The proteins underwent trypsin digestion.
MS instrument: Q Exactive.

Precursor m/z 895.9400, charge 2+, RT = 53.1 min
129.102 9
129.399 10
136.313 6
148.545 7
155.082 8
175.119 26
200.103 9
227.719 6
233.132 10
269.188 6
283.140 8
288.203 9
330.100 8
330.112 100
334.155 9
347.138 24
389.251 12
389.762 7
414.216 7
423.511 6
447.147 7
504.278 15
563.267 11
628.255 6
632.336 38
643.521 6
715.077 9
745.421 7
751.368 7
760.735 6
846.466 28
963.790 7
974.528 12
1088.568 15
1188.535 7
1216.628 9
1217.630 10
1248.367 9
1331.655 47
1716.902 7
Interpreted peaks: 175.119 y1 | 288.203 y2 | 389.251 y3 | 504.278 y4 | 632.336 y5 | 745.421 y6 | 846.466 y7 | 974.528 y8 | 1088.568 y9 | 1216.628 y10 | 1331.655 y11 | 200.103 b2 | 347.138 b3 | 283.140 b3-CH4SO | 330.112 b3-NH3 | 1217.630 y10 M+1
Proposed peptide: QAM[+15.9949]IDQNQTLQDTIR
Reliability: 99%
Molecular formula: C72H123N23O28S; Mass error: +1.4 ppm; Explained intensity: 67%; Measured neutral mass: 1789.865 Da; Order not fixed by the main ion series: Q1-A2